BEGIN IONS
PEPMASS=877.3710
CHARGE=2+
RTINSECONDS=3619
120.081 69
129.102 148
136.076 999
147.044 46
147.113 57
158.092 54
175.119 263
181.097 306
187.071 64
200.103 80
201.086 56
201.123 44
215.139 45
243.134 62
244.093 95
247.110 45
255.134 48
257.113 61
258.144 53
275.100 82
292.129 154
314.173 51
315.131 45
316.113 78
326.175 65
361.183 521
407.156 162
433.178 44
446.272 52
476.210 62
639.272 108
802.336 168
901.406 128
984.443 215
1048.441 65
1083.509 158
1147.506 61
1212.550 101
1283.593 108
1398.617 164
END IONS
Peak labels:
175.119	y1
361.183	y3
476.210	y4
639.272	y5
802.336	y6
901.406	y7
1048.441	y8
1147.506	y9
292.129	b2
407.156	b3
158.092	y1-NH3
984.443	y8-CH4SO
1083.509	y9-CH4SO
1212.550	y10-CH4SO
1283.593	y11-CH4SO
1398.617	y12-CH4SO
275.100	b2-NH3
187.071	DA internal
201.086	AE internal
244.093	QD internal
247.110	VM(+15.99) internal
315.131	QDA internal
316.113	DAE internal
136.076	immonium Y
Sequences that fit:
1. YQDAEVM(+15.99)VYYDGER 0.99
Formula: C76H108N18O28S | Monoisotopic mass: 1752.7301 Da | Error: -1.5 ppm | Explained intensity: 76% | Bond coverage: 10 of 13 | From protein: Uncharacterized protein (TDE_0843, Q73PF6) | Taxon: Treponema denticola | Neutral mass: 1752.727 Da | Order not fixed by the main ion series: Y1-Q2, A4-E5, G12-E13

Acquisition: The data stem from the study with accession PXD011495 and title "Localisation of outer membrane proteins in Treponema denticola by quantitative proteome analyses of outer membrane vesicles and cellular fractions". The sample material stems from Treponema denticola ATCC 35405. Experimental condition: strain: ATCC 35405. The digest was prepared with trypsin. The peptides were measured on Q Exactive.